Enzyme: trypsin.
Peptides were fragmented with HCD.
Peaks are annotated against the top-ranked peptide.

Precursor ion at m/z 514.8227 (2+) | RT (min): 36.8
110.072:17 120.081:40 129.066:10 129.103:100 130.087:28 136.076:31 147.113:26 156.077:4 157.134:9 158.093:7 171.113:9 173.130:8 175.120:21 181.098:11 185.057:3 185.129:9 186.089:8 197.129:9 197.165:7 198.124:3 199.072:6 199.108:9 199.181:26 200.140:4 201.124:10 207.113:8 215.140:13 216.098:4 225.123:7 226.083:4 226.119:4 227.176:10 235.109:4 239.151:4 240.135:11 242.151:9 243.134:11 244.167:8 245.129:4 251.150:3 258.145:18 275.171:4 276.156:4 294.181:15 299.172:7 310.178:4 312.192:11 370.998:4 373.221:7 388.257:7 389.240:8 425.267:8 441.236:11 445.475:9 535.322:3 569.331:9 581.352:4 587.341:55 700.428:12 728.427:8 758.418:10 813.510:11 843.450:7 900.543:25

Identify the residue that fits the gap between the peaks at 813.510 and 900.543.
The two peaks differ by 87.033; this matches serine (S), residue mass 87.032.

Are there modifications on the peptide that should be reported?
None.

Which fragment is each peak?
147.113  y1+
276.156  y2+
389.240  y3+
587.341  y5+
700.428  y6+
813.510  y7+
900.543  y8+
129.103  y1-H2O+
130.087  y1-NH3+
258.145  y2-H2O+
569.331  y5-H2O+
198.124  b2-H2O+
199.108  b2-NH3+
312.192  b3-NH3+
441.236  int. PTLE

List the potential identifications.
1. KSLLPTLEK (confidence 85%)
2. KSLIPTLEK (confidence 15%)

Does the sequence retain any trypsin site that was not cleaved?
Uncut after K1; total 1.

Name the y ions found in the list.
y1, y2, y3, y5, y6, y7 and y8.

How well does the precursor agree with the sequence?
The computed m/z is 514.8211; the error is therefore +3.0 ppm.